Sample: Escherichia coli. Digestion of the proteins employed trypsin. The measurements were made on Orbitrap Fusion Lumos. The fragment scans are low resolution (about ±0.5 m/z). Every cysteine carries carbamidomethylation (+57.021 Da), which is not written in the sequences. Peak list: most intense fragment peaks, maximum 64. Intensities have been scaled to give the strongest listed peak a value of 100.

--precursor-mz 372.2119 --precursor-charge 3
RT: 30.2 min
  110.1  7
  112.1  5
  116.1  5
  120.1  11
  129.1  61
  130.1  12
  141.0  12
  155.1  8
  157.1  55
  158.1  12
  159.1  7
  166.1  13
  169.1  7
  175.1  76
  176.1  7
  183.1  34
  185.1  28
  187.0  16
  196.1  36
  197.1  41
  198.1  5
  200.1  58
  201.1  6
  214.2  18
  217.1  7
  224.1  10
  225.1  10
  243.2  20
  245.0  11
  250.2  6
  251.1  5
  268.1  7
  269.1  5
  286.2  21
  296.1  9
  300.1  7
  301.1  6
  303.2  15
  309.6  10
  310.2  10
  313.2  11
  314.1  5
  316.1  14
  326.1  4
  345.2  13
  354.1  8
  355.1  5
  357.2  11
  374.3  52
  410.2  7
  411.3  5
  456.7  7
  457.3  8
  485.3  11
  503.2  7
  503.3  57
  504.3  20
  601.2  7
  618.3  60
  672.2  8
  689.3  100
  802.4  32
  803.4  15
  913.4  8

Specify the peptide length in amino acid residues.
The peptide is 10 residues long.

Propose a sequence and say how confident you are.
LAQLADEAKR
Reliability: almost certain

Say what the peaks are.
{"689.3": "y6", "175.1": "y1", "618.3": "y5", "503.3": "y4", "157.1": "a2 or y1-18", "374.3": "y3", "802.4": "y7", "185.1": "b2", "286.2": "y2-17", "504.3": "y4+i", "803.4": "y7+i", "303.2": "y2", "345.2": "y6^2", "313.2": "b3", "485.3": "y4-18", "357.2": "y3-17", "309.6": "y5^2", "296.1": "b3-17", "456.7": "y8-18^2"}

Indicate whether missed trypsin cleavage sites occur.
1 in total, after K9.

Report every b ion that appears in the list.
b2 and b3.

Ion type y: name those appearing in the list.
y1, y2, y3, y4, y5, y6 and y7.

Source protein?
Phage shock protein B (pspB, P0AFN1), residues 43 to 52.